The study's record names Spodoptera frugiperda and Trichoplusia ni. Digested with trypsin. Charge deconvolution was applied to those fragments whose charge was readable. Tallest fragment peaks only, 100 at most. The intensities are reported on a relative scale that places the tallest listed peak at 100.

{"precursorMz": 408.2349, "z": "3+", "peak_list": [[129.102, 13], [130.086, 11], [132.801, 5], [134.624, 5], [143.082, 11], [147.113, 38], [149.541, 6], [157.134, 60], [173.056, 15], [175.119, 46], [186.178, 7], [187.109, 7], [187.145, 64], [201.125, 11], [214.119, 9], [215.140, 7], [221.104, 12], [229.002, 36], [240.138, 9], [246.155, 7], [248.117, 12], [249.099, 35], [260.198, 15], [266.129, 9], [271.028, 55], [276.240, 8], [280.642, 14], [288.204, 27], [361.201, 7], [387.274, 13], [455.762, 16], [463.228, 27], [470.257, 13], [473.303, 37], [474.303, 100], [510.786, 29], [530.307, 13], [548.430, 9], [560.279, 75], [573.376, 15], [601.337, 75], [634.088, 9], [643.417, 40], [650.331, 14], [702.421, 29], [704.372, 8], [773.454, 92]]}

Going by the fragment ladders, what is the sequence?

The precursor ion at m/z 408.2349 carries charge 3+, so its neutral mass is 1221.683 Da.

With water plus a proton (19.018) as the starting point, the y ladder from the C-terminus reads:
y1 175.119: +156.101 = R
y2 288.204: +113.085 = L/I
y3 387.274: +99.070 = V
y4 474.303: +87.029 = S
y5 573.376: +99.073 = V
y6 702.421: +129.045 = E
y7 773.454: +71.033 = A
Interval from the last y ion to the full peptide (MH+): 449.24 = a gap of unknown composition

That gives [449.24]AEVSVLR; these steps do not settle the rest. Any L could be I.

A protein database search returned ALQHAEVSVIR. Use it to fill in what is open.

ALQH weighs 449.239, for the gap of 449.24.
Its calculated mass is 1221.683 Da, and the precursor gives 1221.683.

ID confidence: secure
Marked peaks:
a2 157.13
y1 175.12
y2 288.20
y3 387.27
y8++ 455.76
y4 474.30
y9-H2O++ 510.79
y5 573.38
b6 650.33
y6 702.42
y7 773.45